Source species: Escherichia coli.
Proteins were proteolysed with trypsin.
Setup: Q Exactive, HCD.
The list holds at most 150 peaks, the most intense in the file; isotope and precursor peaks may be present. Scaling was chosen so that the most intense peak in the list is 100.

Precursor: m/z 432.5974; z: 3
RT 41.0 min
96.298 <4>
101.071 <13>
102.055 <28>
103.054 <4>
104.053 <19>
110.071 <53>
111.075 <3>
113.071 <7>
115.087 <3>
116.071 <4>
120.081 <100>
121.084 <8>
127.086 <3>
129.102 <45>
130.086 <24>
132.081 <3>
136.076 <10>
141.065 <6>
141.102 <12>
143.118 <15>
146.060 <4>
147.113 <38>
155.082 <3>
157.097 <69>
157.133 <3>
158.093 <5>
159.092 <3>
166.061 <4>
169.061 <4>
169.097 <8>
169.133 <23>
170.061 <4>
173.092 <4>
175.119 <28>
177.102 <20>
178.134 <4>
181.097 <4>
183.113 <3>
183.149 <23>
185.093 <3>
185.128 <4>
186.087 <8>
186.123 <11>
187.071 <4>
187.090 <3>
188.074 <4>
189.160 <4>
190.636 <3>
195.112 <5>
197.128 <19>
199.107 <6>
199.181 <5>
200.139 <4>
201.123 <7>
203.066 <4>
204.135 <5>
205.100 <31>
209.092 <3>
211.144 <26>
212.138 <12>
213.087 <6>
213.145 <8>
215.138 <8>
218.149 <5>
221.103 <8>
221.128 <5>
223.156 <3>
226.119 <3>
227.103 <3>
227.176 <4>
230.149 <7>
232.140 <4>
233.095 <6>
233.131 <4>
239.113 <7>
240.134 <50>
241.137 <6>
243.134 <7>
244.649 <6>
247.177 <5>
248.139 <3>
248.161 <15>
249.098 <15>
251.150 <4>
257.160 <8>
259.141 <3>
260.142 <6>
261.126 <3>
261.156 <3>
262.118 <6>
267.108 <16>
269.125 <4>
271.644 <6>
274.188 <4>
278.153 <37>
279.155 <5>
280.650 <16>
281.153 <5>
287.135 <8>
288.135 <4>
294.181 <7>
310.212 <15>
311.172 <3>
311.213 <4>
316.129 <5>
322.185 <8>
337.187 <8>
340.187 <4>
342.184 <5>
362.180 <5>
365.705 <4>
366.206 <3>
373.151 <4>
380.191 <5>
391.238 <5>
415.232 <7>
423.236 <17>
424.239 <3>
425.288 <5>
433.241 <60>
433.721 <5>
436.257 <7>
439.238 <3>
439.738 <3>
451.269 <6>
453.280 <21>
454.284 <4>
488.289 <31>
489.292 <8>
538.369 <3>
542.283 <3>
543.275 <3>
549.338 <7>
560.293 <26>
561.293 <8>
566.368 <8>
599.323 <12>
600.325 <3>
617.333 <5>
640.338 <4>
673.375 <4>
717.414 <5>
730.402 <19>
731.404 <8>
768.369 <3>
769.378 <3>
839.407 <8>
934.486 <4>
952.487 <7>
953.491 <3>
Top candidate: [Carbamidomethyl]-AKPVLLEPIMK [more likely than not]
Peak identities: 101.071 (a1), 102.055 (E immonium), 104.053 (M immonium), 120.081 (b2-H2O++), 129.102 (y1-H2O), 130.086 (y1-NH3), 147.113 (y1), 169.097 (b3-NH3++), 240.134 (b2-NH3), 241.137 (b2-NH3 M+1), 244.649 (y4++), 257.160 (b2), 260.142 (y2-H2O), 261.126 (y2-NH3), 278.153 (y2), 279.155 (y2 M+1), 310.212 (PVL internal), 311.213 (PVL internal M+1), 337.187 (b3-NH3), 340.187 (LEP internal), 342.184 (PIM internal), 391.238 (y3), 425.288 (a4), 436.257 (b4-NH3), 453.280 (b4), 454.284 (b4 M+1), 488.289 (y4), 489.292 (y4 M+1), 538.369 (a5), 549.338 (b5-NH3), 566.368 (b5), 599.323 (y5-H2O), 600.325 (y5-H2O M+1), 617.333 (y5)